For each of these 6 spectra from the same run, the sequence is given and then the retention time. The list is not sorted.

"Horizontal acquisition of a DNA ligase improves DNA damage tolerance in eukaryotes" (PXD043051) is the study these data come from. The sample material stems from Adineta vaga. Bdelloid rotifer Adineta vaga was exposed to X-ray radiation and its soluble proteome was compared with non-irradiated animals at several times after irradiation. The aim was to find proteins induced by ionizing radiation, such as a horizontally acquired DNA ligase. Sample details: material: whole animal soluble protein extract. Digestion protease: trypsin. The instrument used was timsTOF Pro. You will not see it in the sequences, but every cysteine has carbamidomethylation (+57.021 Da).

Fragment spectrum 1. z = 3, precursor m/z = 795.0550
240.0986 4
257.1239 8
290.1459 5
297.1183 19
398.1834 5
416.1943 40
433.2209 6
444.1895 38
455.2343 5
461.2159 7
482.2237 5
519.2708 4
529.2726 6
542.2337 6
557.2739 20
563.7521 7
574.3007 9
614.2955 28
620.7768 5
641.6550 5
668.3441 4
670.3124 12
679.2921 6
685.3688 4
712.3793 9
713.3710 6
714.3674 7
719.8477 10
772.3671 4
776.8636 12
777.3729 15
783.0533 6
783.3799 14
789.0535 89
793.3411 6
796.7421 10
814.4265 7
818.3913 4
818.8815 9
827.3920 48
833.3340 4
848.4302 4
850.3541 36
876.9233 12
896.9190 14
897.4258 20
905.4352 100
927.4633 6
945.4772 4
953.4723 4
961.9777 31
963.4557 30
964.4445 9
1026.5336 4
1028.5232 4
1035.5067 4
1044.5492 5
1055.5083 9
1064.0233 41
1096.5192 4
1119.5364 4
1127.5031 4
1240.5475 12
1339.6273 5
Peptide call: QQGFLGVTNVVNYIGNHDHDR
Est. probability: 0.99
Peak annotations:
  240.10 b2-NH3
  257.12 b2
  290.15 y2
  297.12 b3-NH3
  433.22 a4
  444.19 b4-NH3
  461.22 b4
  482.22 y8^2
  542.23 y4
  557.27 b5-NH3
  563.75 y9^2
  574.30 b5
  614.30 b6-NH3
  620.78 y10^2
  670.31 y11^2
  679.29 y5
  712.38 b7-H2O
  713.37 b7-NH3
  719.85 y12^2
  776.86 y13^2
  789.05 prec-H2O^3
  793.34 y6
  818.39 y14-H2O^2
  818.88 y14-NH3^2
  827.39 y14^2
  833.33 y7-NH3
  850.35 y7
  876.92 y15^2
  896.92 y16-NH3^2
  897.43 y16-NH3^2 iso1
  905.44 y16^2
  927.46 b9-H2O
  945.48 b9
  953.47 y17-NH3^2
  961.98 y17^2
  1026.53 b10-H2O
  1035.51 y18^2
  1044.55 b10
  1055.51 y19-NH3^2
  1064.02 y19^2
  1096.52 b20-NH3^2
  1119.54 y20-NH3^2
  1240.55 y10
  1339.63 y11
tR = 66.8 min

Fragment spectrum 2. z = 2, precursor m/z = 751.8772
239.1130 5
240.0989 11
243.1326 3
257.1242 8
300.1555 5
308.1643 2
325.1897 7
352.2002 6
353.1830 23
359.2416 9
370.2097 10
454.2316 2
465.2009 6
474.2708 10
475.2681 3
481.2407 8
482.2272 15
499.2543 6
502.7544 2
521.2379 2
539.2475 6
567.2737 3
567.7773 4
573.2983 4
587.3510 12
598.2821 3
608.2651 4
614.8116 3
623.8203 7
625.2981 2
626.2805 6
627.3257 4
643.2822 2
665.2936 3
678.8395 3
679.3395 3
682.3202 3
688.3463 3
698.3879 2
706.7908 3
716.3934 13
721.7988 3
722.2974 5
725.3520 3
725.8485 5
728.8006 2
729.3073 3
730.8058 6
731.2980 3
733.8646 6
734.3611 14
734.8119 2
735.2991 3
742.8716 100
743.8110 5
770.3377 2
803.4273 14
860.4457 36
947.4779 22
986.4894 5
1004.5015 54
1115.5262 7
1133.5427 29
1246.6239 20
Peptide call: QQLEGSGSELDALR
Est. probability: 0.99
Peak annotations:
  239.11 b2-H2O
  240.10 b2-NH3
  243.13 internal-LE
  257.12 b2
  300.16 internal-LEG
  352.20 b3-H2O
  353.18 b3-NH3
  359.24 y3
  370.21 b3
  474.27 y4
  481.24 b4-H2O
  482.23 b4-NH3
  499.25 b4
  502.75 y10^2
  539.25 b5-NH3
  567.27 y11^2
  567.78 y11^2 iso1
  587.35 y5
  614.81 y12-H2O^2
  623.82 y12^2
  625.30 b6-H2O
  626.28 b6-NH3
  678.84 y13-H2O^2
  679.34 y13-NH3^2
  682.32 b7-H2O
  698.39 y6-H2O
  716.39 y6
  742.87 prec-H2O^2
  770.34 b8-NH3
  803.43 y7
  860.45 y8
  947.48 y9
  986.49 y10-H2O
  1004.50 y10
  1115.53 y11-H2O
  1133.54 y11
  1246.62 y12
tR = 42.2 min

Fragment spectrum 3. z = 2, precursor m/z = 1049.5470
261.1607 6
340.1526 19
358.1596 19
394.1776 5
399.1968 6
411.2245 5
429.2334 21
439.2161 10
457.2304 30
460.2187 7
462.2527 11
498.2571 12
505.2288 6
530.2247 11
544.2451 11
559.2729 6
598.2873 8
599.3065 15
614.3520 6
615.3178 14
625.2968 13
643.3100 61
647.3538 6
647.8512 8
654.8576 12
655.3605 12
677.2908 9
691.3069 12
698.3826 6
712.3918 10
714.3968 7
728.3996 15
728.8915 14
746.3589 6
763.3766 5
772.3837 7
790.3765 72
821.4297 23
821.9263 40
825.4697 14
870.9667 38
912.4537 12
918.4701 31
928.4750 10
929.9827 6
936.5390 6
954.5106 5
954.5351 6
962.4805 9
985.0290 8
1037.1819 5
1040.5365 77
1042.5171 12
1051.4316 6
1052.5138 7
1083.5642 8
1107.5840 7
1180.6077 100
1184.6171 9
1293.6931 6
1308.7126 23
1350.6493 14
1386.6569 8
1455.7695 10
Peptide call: EIDVWFKPEEILTWHR
Est. probability: 0.99
Peak annotations:
  340.15 b3-H2O
  358.16 b3
  429.23 a4
  439.22 b4-H2O
  457.23 b4
  462.25 internal-WFK
  498.26 y3
  599.31 y4
  615.32 a5
  625.30 b5-H2O
  643.31 b5
  654.86 y10^2
  655.36 y10^2 iso1
  712.39 y5
  728.40 y11^2
  790.38 b6
  821.43 y12^2
  821.93 y12^2 iso1
  825.47 y6
  870.97 y13^2
  918.47 b7
  928.48 y14^2
  954.51 y7
  962.48 b15^2
  985.03 y15^2
  1040.54 prec-H2O^2
  1083.56 y8
  1180.61 y9
  1308.71 y10
  1455.77 y11
tR = 84.8 min

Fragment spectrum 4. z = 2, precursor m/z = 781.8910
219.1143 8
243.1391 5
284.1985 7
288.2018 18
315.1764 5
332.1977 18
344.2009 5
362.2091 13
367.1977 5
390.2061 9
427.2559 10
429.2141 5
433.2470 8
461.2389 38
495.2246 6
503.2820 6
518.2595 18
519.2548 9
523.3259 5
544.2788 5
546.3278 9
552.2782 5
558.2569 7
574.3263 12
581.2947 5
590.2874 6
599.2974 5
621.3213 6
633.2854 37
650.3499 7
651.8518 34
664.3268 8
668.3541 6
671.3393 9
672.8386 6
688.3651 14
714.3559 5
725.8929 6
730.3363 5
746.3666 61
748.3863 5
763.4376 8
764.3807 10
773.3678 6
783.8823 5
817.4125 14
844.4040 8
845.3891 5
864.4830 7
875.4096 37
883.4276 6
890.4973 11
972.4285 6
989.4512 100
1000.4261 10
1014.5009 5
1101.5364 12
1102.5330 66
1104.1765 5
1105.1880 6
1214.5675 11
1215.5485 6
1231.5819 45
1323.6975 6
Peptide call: FAIELNELDDDLR
Est. probability: 0.99
Peak annotations:
  219.11 b2
  288.20 y2
  332.20 b3
  427.26 internal-AIEL
  433.25 a4
  461.24 b4
  495.22 y8^2
  518.26 y4
  546.33 a5
  574.33 b5
  633.29 y5
  664.33 y11-NH3^2
  671.34 b6-NH3
  672.84 y11^2
  688.37 b6
  746.37 y6
  773.37 prec-NH3^2
  817.41 b7
  875.41 y7
  972.43 y8-NH3
  989.45 y8
  1102.53 y9
  1214.57 y10-NH3
  1231.58 y10
tR = 78.6 min

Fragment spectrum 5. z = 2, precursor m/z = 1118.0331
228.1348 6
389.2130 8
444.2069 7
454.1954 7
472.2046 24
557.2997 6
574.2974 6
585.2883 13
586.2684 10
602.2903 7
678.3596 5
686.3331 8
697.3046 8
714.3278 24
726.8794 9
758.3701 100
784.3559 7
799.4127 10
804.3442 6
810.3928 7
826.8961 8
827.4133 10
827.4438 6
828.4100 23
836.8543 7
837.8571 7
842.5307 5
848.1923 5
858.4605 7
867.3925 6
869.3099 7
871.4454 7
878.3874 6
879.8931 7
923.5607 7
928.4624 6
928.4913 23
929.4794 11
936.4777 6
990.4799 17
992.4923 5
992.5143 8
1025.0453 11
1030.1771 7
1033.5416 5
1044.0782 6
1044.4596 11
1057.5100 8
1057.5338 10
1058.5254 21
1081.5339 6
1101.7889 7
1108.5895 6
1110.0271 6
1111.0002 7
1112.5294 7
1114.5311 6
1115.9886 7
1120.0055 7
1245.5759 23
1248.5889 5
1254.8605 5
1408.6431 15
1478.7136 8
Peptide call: DNIEIEIYGMEGIPEEDLR
Est. probability: 0.99
Peak annotations:
  228.13 internal-NI
  444.21 a4
  454.20 b4-H2O
  472.20 b4
  585.29 b5
  586.27 y10-NH3^2
  686.33 a6
  697.30 b6-NH3
  714.33 b6
  758.37 y6
  810.39 b7-NH3
  827.41 b7
  871.45 y7
  928.46 y8
  990.48 b8
  1057.51 y9
  1245.58 y11
  1408.64 y12
tR = 87.8 min

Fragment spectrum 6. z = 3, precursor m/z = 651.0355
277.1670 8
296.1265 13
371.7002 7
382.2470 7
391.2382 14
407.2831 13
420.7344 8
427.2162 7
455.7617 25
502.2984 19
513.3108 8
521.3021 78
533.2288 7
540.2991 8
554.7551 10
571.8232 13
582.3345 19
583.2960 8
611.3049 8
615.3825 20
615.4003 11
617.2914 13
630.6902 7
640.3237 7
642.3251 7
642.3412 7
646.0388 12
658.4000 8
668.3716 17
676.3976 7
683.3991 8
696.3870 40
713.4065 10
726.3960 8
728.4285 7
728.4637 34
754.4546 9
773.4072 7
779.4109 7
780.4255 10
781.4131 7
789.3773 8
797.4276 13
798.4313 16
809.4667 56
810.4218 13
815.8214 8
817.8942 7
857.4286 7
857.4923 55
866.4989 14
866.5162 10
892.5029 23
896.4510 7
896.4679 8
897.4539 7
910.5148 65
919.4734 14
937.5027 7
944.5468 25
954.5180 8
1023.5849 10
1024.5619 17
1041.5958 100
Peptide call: IALHFNLTPSELLQLNK
Est. probability: 0.99
Peak annotations:
  427.22 internal-PSEL
  455.76 b8^2
  502.30 y4
  521.30 y9^2
  540.30 internal-PSELL
  571.82 y10^2
  582.33 b5
  615.38 y5
  696.39 b6
  728.46 y6
  780.43 b14-H2O^2
  809.47 b7
  892.50 b8-H2O
  910.51 b8
  944.55 y8
  1023.58 y9-H2O
  1024.56 y9-NH3
  1041.60 y9
tR = 81.7 min